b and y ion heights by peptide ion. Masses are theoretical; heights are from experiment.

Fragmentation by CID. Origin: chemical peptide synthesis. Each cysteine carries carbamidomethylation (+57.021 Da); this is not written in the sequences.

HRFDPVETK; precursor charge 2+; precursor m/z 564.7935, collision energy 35
	248.160	11.9 [y(2)]
	278.635	0.4 [b(4)²⁺]
	287.166	0.1 [y(5)²⁺]
	294.167	1.8 [b(2)]
	327.161	1.0 [b(5)²⁺]
	377.203	4.0 [y(3)]
	418.213	0.9 [y(7)²⁺]
	441.217	3.5 [b(7)²⁺]
	441.236	3.5 [b(3)]
	476.271	1.2 [y(4)]
	491.741	8.1 [b(8)²⁺]
	496.264	0.3 [y(8)²⁺]
	556.263	100.0 [b(4)]
	573.324	45.2 [y(5)]
	653.315	0.9 [b(5)]
	688.351	1.1 [y(6)]
	752.384	7.4 [b(6)]
	835.420	2.8 [y(7)]
	881.426	31.9 [b(7)]
	982.474	4.4 [b(8)]
	991.521	0.3 [y(8)]

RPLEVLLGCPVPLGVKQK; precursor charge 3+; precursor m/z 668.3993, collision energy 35
	254.161	1.0 [b(2)]
	275.171	1.4 [y(2)]
	280.182	0.9 [y(5)²⁺]
	298.182	0.7 [b(5)²⁺]
	354.724	4.0 [b(6)²⁺]
	367.245	2.4 [b(3)]
	385.250	24.5 [y(7)²⁺]
	403.266	3.2 [y(3)]
	411.266	9.6 [b(7)²⁺]
	434.784	0.6 [y(8)²⁺]
	439.777	10.8 [b(8)²⁺]
	483.311	13.0 [y(9)²⁺]
	496.288	3.7 [b(4)]
	502.335	0.8 [y(4)]
	519.792	14.8 [b(9)²⁺]
	559.356	9.1 [y(5)]
	563.326	8.1 [y(10)²⁺]
	568.318	9.5 [b(10)²⁺]
	591.837	8.9 [y(11)²⁺]
	595.356	9.6 [b(5)]
	617.852	17.5 [b(11)²⁺]
	648.379	7.5 [y(12)²⁺]
	672.440	1.7 [y(6)]
	704.921	2.1 [y(13)²⁺]
	708.440	19.1 [b(6)]
	751.432	6.8 [b(14)²⁺]
	754.455	2.6 [y(14)²⁺]
	769.493	100.0 [y(7)]
	800.966	2.3 [b(15)²⁺]
	818.976	0.5 [y(15)²⁺]
	821.524	17.5 [b(7)]
	868.561	5.6 [y(8)]
	875.518	2.0 [y(16)²⁺]
	878.546	17.7 [b(8)]
	924.045	11.9 [y(17)²⁺]
	929.043	9.0 [b(17)²⁺]
	965.614	40.5 [y(9)]
	1038.576	31.8 [b(9)]
	1125.645	1.6 [y(10)]
	1135.629	0.3 [b(10)]
	1182.666	3.3 [y(11)]
	1234.698	8.8 [b(11)]
	1331.750	0.1 [b(12)]
	1444.834	0.1 [b(13)]
	1501.856	0.1 [b(14)]
	1600.924	0.2 [b(15)]

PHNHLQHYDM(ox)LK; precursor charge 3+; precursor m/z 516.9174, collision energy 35
	147.113	2.1 [y(1)]
	175.085	9.8 [b(3)²⁺]
	204.120	2.1 [y(3)²⁺]
	235.119	39.9 [b(2)]
	243.614	5.4 [b(4)²⁺]
	260.197	5.6 [y(2)]
	300.156	7.2 [b(5)²⁺]
	343.165	13.1 [y(5)²⁺]
	349.162	5.3 [b(3)]
	364.185	34.9 [b(6)²⁺]
	407.232	19.0 [y(3)]
	411.694	49.3 [y(6)²⁺]
	432.715	45.3 [b(7)²⁺]
	475.724	23.7 [y(7)²⁺]
	486.221	42.8 [b(4)]
	522.259	5.7 [y(4)]
	532.266	14.1 [y(8)²⁺]
	571.760	37.6 [b(9)²⁺]
	599.305	24.7 [b(5)]
	600.795	25.5 [y(9)²⁺]
	645.278	36.3 [b(10)²⁺]
	657.817	100.0 [y(10)²⁺]
	685.323	34.9 [y(5)]
	701.820	19.8 [b(11)²⁺]
	726.346	68.8 [y(11)²⁺]
	727.363	23.8 [b(6)]
	822.381	31.6 [y(6)]
	864.422	15.3 [b(7)]
	950.440	4.2 [y(7)]
	1063.524	5.1 [y(8)]
	1142.513	0.7 [b(9)]
	1200.583	1.5 [y(9)]

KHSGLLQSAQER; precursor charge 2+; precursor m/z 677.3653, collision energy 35
	266.161	1.7 [b(2)]
	304.162	1.8 [y(2)]
	353.193	1.6 [b(3)]
	410.215	0.9 [b(4)]
	416.220	0.6 [y(7)²⁺]
	432.220	1.1 [y(3)]
	503.257	2.8 [y(4)]
	523.299	2.7 [b(5)]
	525.788	0.8 [b(10)²⁺]
	590.289	10.6 [y(5)]
	590.309	10.6 [b(11)²⁺]
	613.318	100.0 [y(11)²⁺]
	636.383	9.8 [b(6)]
	718.348	6.3 [y(6)]
	764.441	3.5 [b(7)]
	831.432	9.7 [y(7)]
	851.473	1.3 [b(8)]
	922.510	1.3 [b(9)]
	944.516	2.3 [y(8)]
	1001.537	14.3 [y(9)]
	1050.569	1.3 [b(10)]
	1088.569	28.5 [y(10)]
	1179.612	2.1 [b(11)]
	1225.628	2.8 [y(11)]

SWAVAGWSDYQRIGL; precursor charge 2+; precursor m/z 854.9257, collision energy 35
	274.119	5.4 [b(2)]
	302.207	4.2 [y(3)]
	345.156	17.1 [b(3)]
	444.224	12.0 [b(4)]
	458.309	26.7 [y(4)]
	476.248	0.7 [y(8)²⁺]
	515.261	15.7 [b(5)]
	569.288	4.2 [y(9)²⁺]
	572.283	10.1 [b(6)]
	586.367	18.2 [y(5)]
	633.317	3.2 [y(11)²⁺]
	682.852	5.7 [y(12)²⁺]
	704.326	100.0 [b(12)²⁺]
	718.370	13.3 [y(13)²⁺]
	749.430	30.4 [y(6)]
	758.362	27.9 [b(7)]
	760.868	83.6 [b(13)²⁺]
	789.378	55.9 [b(14)²⁺]
	811.410	9.3 [y(14)²⁺]
	845.394	39.6 [b(8)]
	864.457	21.0 [y(7)]
	951.489	69.0 [y(8)]
	960.421	9.6 [b(9)]
	1123.484	10.7 [b(10)]
	1137.569	29.1 [y(9)]
	1194.590	78.6 [y(10)]
	1251.543	18.0 [b(11)]
	1265.627	50.1 [y(11)]
	1364.696	10.8 [y(12)]
	1407.644	24.9 [b(12)]
	1435.733	5.4 [y(13)]
	1520.728	1.6 [b(13)]
	1577.750	0.3 [b(14)]
	1621.812	0.1 [y(14)]

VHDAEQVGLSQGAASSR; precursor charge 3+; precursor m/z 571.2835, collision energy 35
	175.095	7.3 [y(3)²⁺]
	175.119	7.3 [y(1)]
	212.103	2.6 [b(4)²⁺]
	237.135	1.7 [b(2)]
	246.132	2.0 [y(5)²⁺]
	262.151	100.0 [y(2)]
	338.672	2.2 [y(7)²⁺]
	340.654	3.0 [b(6)²⁺]
	349.183	20.5 [y(3)]
	352.162	1.8 [b(3)]
	382.188	11.3 [y(8)²⁺]
	390.188	7.0 [b(7)²⁺]
	418.698	8.2 [b(8)²⁺]
	420.220	19.8 [y(4)]
	423.199	1.9 [b(4)]
	467.241	7.3 [y(10)²⁺]
	475.241	21.1 [b(9)²⁺]
	491.257	16.8 [y(5)]
	516.775	2.8 [y(11)²⁺]
	518.757	22.8 [b(10)²⁺]
	548.279	46.9 [y(6)]
	552.241	10.4 [b(5)]
	580.805	2.5 [y(12)²⁺]
	582.786	9.5 [b(11)²⁺]
	611.297	14.2 [b(12)²⁺]
	645.326	3.3 [y(13)²⁺]
	646.815	13.7 [b(13)²⁺]
	676.337	14.3 [y(7)]
	680.300	6.2 [b(6)]
	682.334	30.0 [b(14)²⁺]
	725.850	19.8 [b(15)²⁺]
	738.358	5.1 [y(15)²⁺]
	763.369	16.1 [y(8)]
	769.366	7.0 [b(16)²⁺]
	779.368	10.7 [b(7)]
	806.887	1.2 [y(16)²⁺]
	836.390	7.1 [b(8)]
	876.453	2.3 [y(9)]
	933.475	9.2 [y(10)]
	949.474	10.5 [b(9)]
	1032.543	0.5 [y(11)]
	1036.506	1.8 [b(10)]

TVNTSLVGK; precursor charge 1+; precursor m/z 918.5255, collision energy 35
	303.203	26.5 [y(3)]
	315.166	16.1 [b(3)]
	416.214	56.2 [b(4)]
	416.287	56.2 [y(4)]
	503.246	48.2 [b(5)]
	503.319	48.2 [y(5)]
	604.366	35.0 [y(6)]
	616.330	47.9 [b(6)]
	715.398	54.8 [b(7)]
	718.409	100.0 [y(7)]
	772.420	13.6 [b(8)]
	817.478	4.9 [y(8)]